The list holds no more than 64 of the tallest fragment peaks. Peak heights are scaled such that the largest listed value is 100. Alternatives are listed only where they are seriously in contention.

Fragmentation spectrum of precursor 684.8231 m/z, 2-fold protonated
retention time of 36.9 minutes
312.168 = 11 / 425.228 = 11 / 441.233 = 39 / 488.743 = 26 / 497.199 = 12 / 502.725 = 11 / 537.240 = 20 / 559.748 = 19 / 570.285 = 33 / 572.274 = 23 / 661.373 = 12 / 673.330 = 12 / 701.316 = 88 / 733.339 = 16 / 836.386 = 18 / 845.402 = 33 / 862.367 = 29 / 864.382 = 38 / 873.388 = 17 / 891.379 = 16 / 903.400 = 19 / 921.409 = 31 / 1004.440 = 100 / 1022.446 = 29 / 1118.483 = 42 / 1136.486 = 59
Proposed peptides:
1) MPTLEEYGTNLT, probability 95%
2) PMTLEEYGTNLT, probability 5%
Formula: C59H93N13O22S
Share of listed intensity explained: 67%
Observed mass: 1367.632 Da
Termini: one end was not made by the enzyme
Identified fragments for the leading candidate: 572.274 (b5); 701.316 (b6 +E); 864.382 (b7 +Y); 921.409 (b8 +G); 1022.446 (b9 +T); 1136.486 (b10 +N); 425.228 (b4-H2O); 903.400 (b8-H2O); 1004.440 (b9-H2O); 1118.483 (b10-H2O); 836.386 (a7); 441.233 (int PTLE); 733.339 (int PTLEEY)

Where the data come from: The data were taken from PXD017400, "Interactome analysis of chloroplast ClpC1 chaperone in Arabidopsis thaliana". Source species: Arabidopsis thaliana. The sample: material: rosette leaf, StrepTactin affinity eluate. Protein cleavage by trypsin. Which instrument? Q Exactive.